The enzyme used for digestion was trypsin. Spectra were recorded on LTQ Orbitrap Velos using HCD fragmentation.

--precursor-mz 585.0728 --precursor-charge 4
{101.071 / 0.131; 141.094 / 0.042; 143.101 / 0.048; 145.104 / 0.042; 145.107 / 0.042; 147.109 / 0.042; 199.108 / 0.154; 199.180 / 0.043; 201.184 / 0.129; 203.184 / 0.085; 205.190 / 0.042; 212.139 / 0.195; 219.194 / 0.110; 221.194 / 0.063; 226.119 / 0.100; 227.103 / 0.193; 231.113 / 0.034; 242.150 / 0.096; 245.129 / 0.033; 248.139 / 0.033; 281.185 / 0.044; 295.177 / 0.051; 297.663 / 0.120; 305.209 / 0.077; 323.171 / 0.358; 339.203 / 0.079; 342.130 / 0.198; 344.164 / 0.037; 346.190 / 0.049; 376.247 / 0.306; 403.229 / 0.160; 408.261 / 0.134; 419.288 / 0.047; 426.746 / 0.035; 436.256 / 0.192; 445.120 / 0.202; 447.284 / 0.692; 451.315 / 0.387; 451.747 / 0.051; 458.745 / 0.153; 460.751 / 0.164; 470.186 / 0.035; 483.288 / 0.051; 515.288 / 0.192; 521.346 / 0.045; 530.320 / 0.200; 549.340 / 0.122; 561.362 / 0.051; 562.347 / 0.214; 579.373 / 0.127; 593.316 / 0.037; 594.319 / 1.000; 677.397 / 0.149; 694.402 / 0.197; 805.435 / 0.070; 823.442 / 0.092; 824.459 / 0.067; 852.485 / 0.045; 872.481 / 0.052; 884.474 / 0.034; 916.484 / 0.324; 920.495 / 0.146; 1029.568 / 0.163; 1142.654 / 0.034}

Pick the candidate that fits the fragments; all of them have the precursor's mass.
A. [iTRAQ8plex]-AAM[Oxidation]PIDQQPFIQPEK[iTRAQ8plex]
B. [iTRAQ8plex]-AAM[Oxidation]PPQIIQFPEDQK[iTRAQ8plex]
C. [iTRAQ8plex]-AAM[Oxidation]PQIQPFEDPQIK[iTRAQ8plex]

Result: B, [iTRAQ8plex]-AAM[Oxidation]PPQIIQFPEDQK[iTRAQ8plex]. A count of matched b and y ions gives 8 for A, 13 for B and 5 for C.

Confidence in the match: 99%
Matched peaks:
ion	m/z
y1	451.315
y2	579.373
y3	694.402
y4	823.442
y5	920.495
y5²⁺	460.751
y12²⁺	872.481
b1	376.247
b2	447.284
b3	594.319
b6	916.484
b7	1029.568
b8	1142.654
y2-H2O	561.362
y2-NH3	562.347
y4-H2O	805.435
y5-H2O²⁺	451.747
b3-CH4SO	530.320
b6-CH4SO	852.485
a2	419.288
internal-PE-CO	199.108
internal-PQ	226.119
internal-PE	227.103
internal-QI	242.150
internal-FP	245.129
internal-PPQ	323.171
internal-PQI	339.203
internal-PED	342.130
internal-PPQI	436.256
internal-PEDQ	470.186
internal-QIIQ	483.288
internal-PPQII	549.340
internal-PPQIIQ	677.397
immonium Q	101.071
whole tag	305.209
y4 iso1	824.459